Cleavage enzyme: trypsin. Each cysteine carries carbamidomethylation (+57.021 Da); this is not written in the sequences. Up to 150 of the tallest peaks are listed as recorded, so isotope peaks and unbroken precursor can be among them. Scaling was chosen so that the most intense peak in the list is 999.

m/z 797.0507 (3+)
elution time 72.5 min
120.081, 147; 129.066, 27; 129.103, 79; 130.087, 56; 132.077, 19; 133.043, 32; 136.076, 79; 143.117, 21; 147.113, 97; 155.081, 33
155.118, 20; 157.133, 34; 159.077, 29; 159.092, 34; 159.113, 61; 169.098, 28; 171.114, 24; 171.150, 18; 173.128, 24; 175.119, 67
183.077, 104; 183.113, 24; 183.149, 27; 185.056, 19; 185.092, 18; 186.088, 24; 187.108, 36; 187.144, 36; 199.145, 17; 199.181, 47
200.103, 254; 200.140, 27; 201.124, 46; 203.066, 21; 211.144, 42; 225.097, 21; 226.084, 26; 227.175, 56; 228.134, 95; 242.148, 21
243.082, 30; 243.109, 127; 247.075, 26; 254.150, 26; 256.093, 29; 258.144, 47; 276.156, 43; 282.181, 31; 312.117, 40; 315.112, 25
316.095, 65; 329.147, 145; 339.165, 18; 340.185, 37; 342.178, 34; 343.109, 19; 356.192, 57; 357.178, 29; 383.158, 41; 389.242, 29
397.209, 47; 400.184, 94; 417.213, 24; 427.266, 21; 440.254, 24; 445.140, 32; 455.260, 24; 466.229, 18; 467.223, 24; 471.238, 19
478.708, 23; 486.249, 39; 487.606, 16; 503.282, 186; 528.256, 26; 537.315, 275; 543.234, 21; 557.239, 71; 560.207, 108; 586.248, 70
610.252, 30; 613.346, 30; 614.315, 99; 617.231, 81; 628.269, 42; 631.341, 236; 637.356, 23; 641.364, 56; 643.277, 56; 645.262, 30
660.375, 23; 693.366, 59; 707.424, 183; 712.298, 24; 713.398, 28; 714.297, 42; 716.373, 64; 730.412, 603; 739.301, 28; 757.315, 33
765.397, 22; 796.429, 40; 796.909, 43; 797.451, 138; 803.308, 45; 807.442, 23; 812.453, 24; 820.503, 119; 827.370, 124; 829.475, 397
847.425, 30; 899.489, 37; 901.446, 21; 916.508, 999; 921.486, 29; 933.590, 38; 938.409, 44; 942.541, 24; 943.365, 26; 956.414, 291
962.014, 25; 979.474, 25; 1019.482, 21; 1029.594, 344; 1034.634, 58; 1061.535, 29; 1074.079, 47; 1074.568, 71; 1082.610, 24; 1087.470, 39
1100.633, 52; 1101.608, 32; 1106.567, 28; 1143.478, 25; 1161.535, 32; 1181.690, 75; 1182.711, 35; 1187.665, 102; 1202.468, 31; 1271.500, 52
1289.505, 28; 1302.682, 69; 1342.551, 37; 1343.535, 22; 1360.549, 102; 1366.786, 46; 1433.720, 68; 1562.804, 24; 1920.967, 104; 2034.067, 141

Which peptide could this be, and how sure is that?
AQEACGPLEMDSALSVVQNLEK, 0.99

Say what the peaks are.
y(1)-H2O (129.103) | y(1)-NH3 (130.087) | Imm-C(cam) (133.043) | y(1) (147.113) | int GP (155.081) | int SA (159.077) | int SV-CO (159.113) | int SV-H2O (169.098) | int VV-CO (171.150) | int LS-CO (173.128) | b(2)-NH3 (183.077) | int LS-H2O (183.113) | int PL-CO (183.149) | int DS-H2O (185.056) | int SV (187.108) | int VV (199.145) | b(2) (200.103) | int VQ-CO (200.140) | int LS (201.124) | int DS (203.066) | int PL (211.144) | int VQ (228.134) | int QN (243.109) | int MD (247.075) | y(2)-H2O (258.144) | y(2) (276.156) | b(3)-NH3 (312.117) | int CGP (315.112) | b(3) (329.147) | int NLE-H2O (339.165) | int PLE (340.185) | int VQN (342.178) | int QNL (356.192) | int NLE (357.178) | b(4)-NH3 (383.158) | y(3) (389.242) | int GPLE (397.209) | b(4) (400.184) | int VQNL (455.260) | y(4)-NH3 (486.249) | y(4) (503.282) | b(5) (560.207) | y(5)-NH3 (614.315) | b(6) (617.231) | y(5) (631.341) | b(7) (714.297) | y(6) (730.412) | y(7)-NH3 (812.453) | b(8) (827.370) | y(7) (829.475) | y(8)-NH3 (899.489) | y(8) (916.508) | b(9)-H2O (938.409) | b(9) (956.414) | y(9) (1029.594) | y(10)-H2O (1082.610) | b(10) (1087.470) | y(10) (1100.633) | y(11) (1187.665) | b(11) (1202.468) | b(12)-H2O (1271.500) | b(12) (1289.505) | y(12) (1302.682) | b(13)-H2O (1342.551) | b(13)-NH3 (1343.535) | b(13) (1360.549) | y(13) (1433.720)
Probably mixed in: LLGQFTLIGIPPAPR (2+), giving y(1) (175.119) | b(2) (227.175) | y(5) (537.315) | b(6) (660.375) | y(7) (707.424) | y(8) (820.503) | y(9) (933.590) | y(10) (1034.634) | y(13) (1366.786)